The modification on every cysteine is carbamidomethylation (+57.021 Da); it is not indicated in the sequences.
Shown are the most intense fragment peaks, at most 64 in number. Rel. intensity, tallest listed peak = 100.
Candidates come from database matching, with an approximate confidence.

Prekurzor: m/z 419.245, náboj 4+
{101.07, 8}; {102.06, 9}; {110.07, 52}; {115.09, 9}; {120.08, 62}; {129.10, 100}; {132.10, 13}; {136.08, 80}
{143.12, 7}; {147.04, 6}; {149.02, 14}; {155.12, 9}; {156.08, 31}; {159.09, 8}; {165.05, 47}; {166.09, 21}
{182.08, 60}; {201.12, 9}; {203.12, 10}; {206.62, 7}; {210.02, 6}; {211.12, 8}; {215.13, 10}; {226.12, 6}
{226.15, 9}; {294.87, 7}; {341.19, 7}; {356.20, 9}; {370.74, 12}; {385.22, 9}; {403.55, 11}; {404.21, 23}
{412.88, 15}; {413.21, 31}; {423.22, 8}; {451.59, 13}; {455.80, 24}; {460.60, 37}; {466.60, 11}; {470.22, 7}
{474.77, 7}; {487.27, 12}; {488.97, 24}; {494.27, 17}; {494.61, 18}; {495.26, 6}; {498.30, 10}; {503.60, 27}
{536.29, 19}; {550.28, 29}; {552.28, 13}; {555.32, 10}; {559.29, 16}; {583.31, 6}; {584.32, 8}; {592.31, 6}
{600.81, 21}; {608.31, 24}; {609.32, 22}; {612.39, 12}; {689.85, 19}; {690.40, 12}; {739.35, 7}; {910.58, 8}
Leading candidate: RVEVKKAVPKEDIY
Chance of being right: 90%
PTMs: none
Calculated monoisotopic mass: 1672.9512 Da
Matched intensity: 30%
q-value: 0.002
Protein: Heterogeneous nuclear ribonucleoprotein A0 (HNRNPA0, Q13151)
Position in protein: 167-180
Precursor neutral mass: 1672.951 Da
Residues whose order the peaks leave open: R1-E3, V4-K5, A7-V8, P9-D12
Interpreted peaks:
102.06,E immonium
120.08,b2-17^2
136.08,Y immonium
182.08,y1
370.74,b6^2
385.22,b3
423.22,y7-18^2
455.80,b8^2
460.60,b12^3
470.22,internal PKED
498.30,b13^3
583.31,internal PKEDI
612.39,b5
690.40,b12^2
910.58,b8

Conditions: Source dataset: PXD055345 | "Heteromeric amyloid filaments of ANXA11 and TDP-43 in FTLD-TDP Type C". Organism: Homo sapiens. Experimental condition: material: prefrontal cortex, sarkosyl-insoluble filament extract; clinical group: FTLD-TDP type C; extract: sarkosyl-insoluble, chymotrypsin digest; fraction: 4. Protein digestion was performed with chymotrypsin. Fragmentation by HCD; spectra measured on Q Exactive Plus.